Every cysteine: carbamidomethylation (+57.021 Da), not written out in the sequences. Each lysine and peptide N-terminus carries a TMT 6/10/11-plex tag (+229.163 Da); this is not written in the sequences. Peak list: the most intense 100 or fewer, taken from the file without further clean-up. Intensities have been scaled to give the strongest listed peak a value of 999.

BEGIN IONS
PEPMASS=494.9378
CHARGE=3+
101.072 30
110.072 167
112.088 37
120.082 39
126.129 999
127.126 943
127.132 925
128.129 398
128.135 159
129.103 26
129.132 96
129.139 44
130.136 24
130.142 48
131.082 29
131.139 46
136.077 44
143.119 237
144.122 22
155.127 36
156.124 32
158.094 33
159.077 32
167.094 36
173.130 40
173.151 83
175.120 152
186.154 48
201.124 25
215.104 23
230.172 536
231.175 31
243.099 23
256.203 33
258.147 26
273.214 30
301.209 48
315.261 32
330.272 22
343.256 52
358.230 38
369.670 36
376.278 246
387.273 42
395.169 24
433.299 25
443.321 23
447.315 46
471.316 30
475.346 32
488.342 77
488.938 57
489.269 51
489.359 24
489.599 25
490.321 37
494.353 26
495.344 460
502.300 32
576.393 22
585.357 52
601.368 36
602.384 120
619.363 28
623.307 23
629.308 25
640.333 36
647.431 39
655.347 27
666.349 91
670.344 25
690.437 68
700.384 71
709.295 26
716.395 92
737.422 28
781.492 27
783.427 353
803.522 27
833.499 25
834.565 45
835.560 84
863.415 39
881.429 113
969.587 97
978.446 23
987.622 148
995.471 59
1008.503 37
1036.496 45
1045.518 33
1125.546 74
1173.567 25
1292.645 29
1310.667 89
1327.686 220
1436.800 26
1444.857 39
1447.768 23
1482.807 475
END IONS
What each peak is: nothing assigned
Candidate sequences: none found
Neutral mass: 1481.792 Da

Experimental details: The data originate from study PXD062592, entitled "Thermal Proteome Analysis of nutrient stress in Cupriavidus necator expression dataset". Species of origin: Cupriavidus necator H16. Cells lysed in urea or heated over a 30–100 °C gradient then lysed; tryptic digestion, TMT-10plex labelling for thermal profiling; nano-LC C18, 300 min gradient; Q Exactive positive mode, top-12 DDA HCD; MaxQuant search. Conditions of this sample: strain: H16; material: cells. The digest was prepared with trypsin. MS/MS acquired on Q Exactive. Processing: isotope clusters collapsed and converted to charge 1; other peaks left as measured.